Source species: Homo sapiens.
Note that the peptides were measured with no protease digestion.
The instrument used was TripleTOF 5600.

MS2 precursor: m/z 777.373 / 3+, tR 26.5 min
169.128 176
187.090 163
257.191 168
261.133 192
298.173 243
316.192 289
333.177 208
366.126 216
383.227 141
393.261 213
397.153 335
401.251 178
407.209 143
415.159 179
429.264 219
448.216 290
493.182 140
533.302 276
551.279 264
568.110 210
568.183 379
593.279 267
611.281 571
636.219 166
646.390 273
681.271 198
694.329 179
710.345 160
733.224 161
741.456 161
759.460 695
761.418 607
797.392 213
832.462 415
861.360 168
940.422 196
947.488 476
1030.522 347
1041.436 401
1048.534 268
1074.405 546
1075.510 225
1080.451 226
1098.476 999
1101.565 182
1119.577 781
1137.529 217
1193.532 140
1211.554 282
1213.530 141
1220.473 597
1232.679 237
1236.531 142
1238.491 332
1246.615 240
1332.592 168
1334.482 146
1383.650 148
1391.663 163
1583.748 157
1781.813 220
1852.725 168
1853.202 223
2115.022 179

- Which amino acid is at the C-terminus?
  Glycine, G.

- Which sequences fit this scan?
  [Gln->pyro-Glu]-QPKPVIDADTALGTDDVYDEKG
Probability correct: 99%
Other candidates: none

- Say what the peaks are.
  y3 (333.177); y4 (448.216); b5 (533.302); b11-H2O²⁺ (551.279); y5-H2O (593.279); y5 (611.281); b6 (646.390); y6 (710.345); b7 (761.418); b8 (832.462); y8 (940.422); b9 (947.488); b10-H2O (1030.522); y9 (1041.436); b10 (1048.534); y10-H2O (1080.451); y10 (1098.476); b11-H2O (1101.565); b11 (1119.577); y11-H2O (1193.532); y11 (1211.554); b12 (1232.679); y13 (1383.650)

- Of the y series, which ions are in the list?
  y3, y4, y5, y6, y8, y9, y10, y11 and y13.

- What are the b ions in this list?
  b5, b6, b7, b8, b9, b10, b11 and b12.